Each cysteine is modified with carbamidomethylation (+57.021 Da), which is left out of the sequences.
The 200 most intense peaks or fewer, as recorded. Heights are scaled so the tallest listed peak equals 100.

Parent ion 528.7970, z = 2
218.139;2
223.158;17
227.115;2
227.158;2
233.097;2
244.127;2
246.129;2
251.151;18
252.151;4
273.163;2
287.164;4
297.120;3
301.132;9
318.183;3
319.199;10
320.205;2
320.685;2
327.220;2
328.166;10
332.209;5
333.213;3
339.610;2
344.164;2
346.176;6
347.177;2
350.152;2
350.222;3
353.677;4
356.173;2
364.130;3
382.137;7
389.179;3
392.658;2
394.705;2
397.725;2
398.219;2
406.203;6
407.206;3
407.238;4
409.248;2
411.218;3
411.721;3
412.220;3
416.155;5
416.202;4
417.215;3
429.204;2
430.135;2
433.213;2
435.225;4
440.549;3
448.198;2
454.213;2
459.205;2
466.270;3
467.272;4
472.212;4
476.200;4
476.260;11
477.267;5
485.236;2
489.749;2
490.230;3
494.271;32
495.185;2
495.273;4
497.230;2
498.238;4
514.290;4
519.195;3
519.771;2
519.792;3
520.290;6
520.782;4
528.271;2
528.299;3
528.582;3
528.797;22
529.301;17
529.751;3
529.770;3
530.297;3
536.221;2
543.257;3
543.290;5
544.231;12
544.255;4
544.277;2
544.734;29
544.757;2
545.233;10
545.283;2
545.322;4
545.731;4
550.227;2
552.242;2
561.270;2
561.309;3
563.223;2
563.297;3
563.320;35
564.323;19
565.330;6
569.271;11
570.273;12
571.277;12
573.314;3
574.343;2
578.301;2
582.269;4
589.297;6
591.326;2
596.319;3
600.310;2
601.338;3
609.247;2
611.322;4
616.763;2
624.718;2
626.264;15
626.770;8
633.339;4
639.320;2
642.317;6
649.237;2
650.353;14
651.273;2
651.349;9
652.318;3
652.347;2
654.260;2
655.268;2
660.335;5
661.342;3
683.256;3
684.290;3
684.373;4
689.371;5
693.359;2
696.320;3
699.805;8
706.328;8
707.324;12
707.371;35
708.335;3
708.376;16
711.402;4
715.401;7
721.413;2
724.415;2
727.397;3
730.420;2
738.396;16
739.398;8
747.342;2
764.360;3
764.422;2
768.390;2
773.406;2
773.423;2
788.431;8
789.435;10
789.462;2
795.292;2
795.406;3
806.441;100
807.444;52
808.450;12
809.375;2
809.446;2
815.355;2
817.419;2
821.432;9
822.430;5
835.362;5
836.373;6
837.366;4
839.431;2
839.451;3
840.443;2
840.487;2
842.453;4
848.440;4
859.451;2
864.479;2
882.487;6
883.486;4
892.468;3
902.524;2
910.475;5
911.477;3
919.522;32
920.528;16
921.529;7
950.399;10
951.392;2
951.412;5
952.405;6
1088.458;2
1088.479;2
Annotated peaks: 319.20 y3; 466.27 y4; 563.32 y5; 650.35 y6; 707.37 y7; 806.44 y8; 919.52 y9; 251.15 b2; 350.22 b3; 407.24 b4; 494.27 b5; 591.33 b6; 738.40 b7; 839.45 b8; 910.48 b9; 273.16 y5-H2O 2+; 689.37 y7-H2O; 788.43 y8-H2O; 332.21 b3-H2O; 476.26 b5-H2O; 573.31 b6-H2O; 287.16 b6-H2O 2+; 821.43 b8-H2O; 411.22 b8-H2O 2+; 892.47 b9-H2O; 223.16 a2; 882.49 a9; 519.79 precursor-H2O 2+; 520.29 precursor-NH3 2+; 528.80 precursor 2+; 244.13 internal VGS; 328.17 internal PFT-H2O; 346.18 internal PFT; 417.22 internal PFTA; 320.21 y3 isotope; 347.18 internal PFT isotope; 411.72 b8-H2O 2+ isotope; 477.27 b5-H2O isotope; 495.27 b5 isotope; 529.30 precursor 2+ isotope; 564.32 y5 isotope; 565.33 y5 2nd isotope; 708.38 y7 isotope; 739.40 b7 isotope; 807.44 y8 isotope; 808.45 y8 2nd isotope; 809.45 y8 3rd isotope; 822.43 b8-H2O isotope; 883.49 a9 isotope; 911.48 b9 isotope; 920.53 y9 isotope; 921.53 y9 2nd isotope
Proposed sequence: HIVGSPFTAK (confident)
Modified residues: none | Elemental formula: C49H77N13O13 | Calculated monoisotopic mass: 1055.5764 Da | Matched intensity: 53% | Bond coverage: 9 of 9 | Observed mass: 1055.579 Da | Residues whose order the peaks leave open: none
Likely interfering peptide: ALFYHDEHYGSSR, 3+, precursor 527.91. Ions: 406.20 y4; 569.27 y5; 706.33 y6; 950.40 y8

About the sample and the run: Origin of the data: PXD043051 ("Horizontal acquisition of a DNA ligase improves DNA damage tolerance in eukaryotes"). The sample comes from Adineta vaga. Sample details: material: whole animal soluble protein extract. The digesting enzyme was trypsin. The mass spectrometer used for acquisition was timsTOF Pro.